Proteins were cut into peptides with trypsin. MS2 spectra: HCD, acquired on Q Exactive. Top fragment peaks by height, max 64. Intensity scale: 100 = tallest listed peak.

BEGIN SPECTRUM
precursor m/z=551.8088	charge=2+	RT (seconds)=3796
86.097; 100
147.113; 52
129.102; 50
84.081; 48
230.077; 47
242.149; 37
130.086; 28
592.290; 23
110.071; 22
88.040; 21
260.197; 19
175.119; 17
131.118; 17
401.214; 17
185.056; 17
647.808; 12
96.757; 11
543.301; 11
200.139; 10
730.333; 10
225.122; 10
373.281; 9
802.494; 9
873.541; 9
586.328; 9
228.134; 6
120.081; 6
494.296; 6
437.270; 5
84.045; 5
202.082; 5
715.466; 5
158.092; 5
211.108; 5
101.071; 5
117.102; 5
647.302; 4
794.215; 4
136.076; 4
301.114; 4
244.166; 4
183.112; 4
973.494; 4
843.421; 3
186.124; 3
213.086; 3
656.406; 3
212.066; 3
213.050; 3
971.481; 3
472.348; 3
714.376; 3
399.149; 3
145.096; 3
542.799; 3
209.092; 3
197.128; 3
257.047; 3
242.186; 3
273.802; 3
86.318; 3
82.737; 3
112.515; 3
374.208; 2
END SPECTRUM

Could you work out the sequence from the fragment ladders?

Precursor m/z = 551.8088, charge = 2+, neutral mass = 1101.603 Da.

With water plus a proton (19.018) as the starting point, the y ladder from the C-terminus reads:
y1 147.113: +128.095 = K
y2 260.197: +113.084 = L/I
y3 373.281: +113.084 = L/I
y4 472.348: +99.067 = V
y6 715.466: +243.118 = a mass that would fit D + K, or G + W, or R + S
y7 802.494: +87.028 = S
y8 873.541: +71.047 = A
Last y ion to MH+: 229.07 = a mass that would fit D + N

The b series goes from the N-terminus, and its starting value is a proton (1.007):
b2 230.077: +229.070 = a mass that would fit D + N
b3 301.114: +71.037 = A
b(n) 730.333: +429.219 = a gap that this step does not resolve
b(n) 843.421: +113.088 = L/I
Step from the last b ion to MH+ less water: 241.18 = a mass that would fit K + L/I

That gives {229.070}AS{243.118}VLLK; these steps do not settle the rest. Leu and Ile weigh the same, so both are written L.

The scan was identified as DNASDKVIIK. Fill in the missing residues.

The gap of 229.070 is DN, calculated 229.070.
The gap of 243.118 is DK, calculated 243.122.
Peptide mass: 1101.603 Da (calculated).

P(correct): 0.99
Fragment ions: imm. K-NH3 at 84.081 | imm. L/I at 86.097 | a1 at 88.040 | y1-H2O at 129.102 | y1-NH3 at 130.086 | y1 at 147.113 | a2 at 202.082 | b2-H2O at 212.066 | b2-NH3 at 213.050 | b2 at 230.077 | y2-H2O at 242.186 | y2 at 260.197 | b3 at 301.114 | y3 at 373.281 | y8^2+ at 437.270 | y4 at 472.348 | y9^2+ at 494.296 | parent-H2O^2+ at 542.799 | parent-NH3^2+ at 543.301 | y6 at 715.466 | b7 at 730.333 | y7 at 802.494 | b8 at 843.421 | y8 at 873.541